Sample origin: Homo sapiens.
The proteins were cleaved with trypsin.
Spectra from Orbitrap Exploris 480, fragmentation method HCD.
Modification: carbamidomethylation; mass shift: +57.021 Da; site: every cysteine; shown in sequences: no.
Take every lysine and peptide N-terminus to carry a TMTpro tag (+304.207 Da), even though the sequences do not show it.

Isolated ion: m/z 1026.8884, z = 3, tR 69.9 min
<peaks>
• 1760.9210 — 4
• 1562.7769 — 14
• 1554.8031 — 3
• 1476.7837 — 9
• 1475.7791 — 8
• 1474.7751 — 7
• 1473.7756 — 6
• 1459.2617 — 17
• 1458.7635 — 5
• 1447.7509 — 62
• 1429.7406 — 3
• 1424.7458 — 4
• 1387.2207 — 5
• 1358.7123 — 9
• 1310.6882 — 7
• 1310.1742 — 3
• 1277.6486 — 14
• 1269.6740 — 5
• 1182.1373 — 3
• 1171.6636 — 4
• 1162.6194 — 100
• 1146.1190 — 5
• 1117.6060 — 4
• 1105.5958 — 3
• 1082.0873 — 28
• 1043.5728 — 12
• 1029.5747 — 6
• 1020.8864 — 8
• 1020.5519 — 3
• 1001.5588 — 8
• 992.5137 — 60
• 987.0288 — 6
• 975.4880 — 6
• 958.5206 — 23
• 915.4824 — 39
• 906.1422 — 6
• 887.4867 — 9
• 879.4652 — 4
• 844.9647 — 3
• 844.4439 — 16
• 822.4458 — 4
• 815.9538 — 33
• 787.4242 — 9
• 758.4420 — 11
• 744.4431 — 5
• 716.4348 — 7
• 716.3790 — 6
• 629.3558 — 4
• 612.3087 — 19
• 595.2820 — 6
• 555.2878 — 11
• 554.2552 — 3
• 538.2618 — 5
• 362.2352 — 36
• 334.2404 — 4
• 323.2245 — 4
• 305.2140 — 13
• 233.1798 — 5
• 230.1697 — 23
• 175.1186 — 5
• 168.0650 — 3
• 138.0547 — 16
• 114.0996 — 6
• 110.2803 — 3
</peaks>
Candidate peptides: {"GPP[+15.9949]GSAGAP[+15.9949]GKDGLNGLP[+15.9949]GPIGP[+15.9949]P[+15.9949]GPR": "speculative", "GPP[+15.9949]GSAGAP[+15.9949]GKDGLNGLP[+15.9949]GPIGPP[+15.9949]GP[+15.9949]R": "speculative"}
The site of the modification is ambiguous.
Ion assignments, assuming the first: [(1162.6194, "y12"), (992.5137, "y10"), (915.4824, "b8"), (362.2352, "b1"), (612.3087, "y6"), (844.4439, "b7"), (305.2140, "tag ion"), (555.2878, "y5"), (887.4867, "a8"), (787.4242, "b6"), (1020.8864, "prec-H2O³⁺"), (1310.6882, "y25²⁺"), (975.4880, "y10-NH3"), (595.2820, "y6-NH3"), (538.2618, "y5-NH3"), (175.1186, "y1"), (822.4458, "y8"), (629.3558, "b4"), (334.2404, "a1"), (879.4652, "y9"), (1429.7406, "y15-NH3"), (1105.5958, "y11"), (1182.1373, "y22²⁺")]